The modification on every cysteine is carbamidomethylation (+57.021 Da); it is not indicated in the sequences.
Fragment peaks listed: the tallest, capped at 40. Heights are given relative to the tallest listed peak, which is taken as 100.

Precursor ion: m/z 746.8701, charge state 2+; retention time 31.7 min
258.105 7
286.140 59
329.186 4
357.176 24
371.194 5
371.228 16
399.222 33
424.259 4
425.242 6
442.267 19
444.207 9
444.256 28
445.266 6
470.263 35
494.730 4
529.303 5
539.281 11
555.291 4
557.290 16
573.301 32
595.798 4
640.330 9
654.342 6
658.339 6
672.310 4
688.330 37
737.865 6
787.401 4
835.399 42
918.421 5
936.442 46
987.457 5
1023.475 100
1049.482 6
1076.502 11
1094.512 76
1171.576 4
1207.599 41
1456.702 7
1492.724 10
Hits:
1. GEVIASTFDEPATR, 99%
PTMs: none
Monoisotopic mass: 1491.7205 Da
Precursor error: +3.4 ppm
Protein's organism: Caulobacter vibrioides
Observed mass: 1491.726 Da
Order taken from the database: G1-V3, P11-R14
Interpreted peaks: [(1023.475, "y9"), (1094.512, "y10"), (286.140, "b3"), (936.442, "y8"), (835.399, "y7"), (1207.599, "y11"), (688.330, "y6"), (470.263, "b5"), (399.222, "b4"), (573.301, "y5"), (444.256, "y4"), (442.267, "a5"), (557.290, "b6"), (371.228, "a4"), (539.281, "b6-H2O"), (1076.502, "y10-H2O"), (1492.724, "parent"), (640.330, "b7-H2O"), (658.339, "b7"), (737.865, "parent-H2O 2+"), (1049.482, "b10"), (529.303, "a6"), (918.421, "y8-H2O"), (595.798, "y11-NH3 2+"), (787.401, "b8-H2O"), (555.291, "y5-H2O")]

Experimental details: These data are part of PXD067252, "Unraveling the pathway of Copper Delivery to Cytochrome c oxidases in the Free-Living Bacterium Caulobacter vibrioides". Sample from Caulobacter vibrioides NA1000. Sample conditions: strain: NA1000; material: whole cells. The proteins were cleaved with trypsin. The spectra were recorded on timsTOF Pro.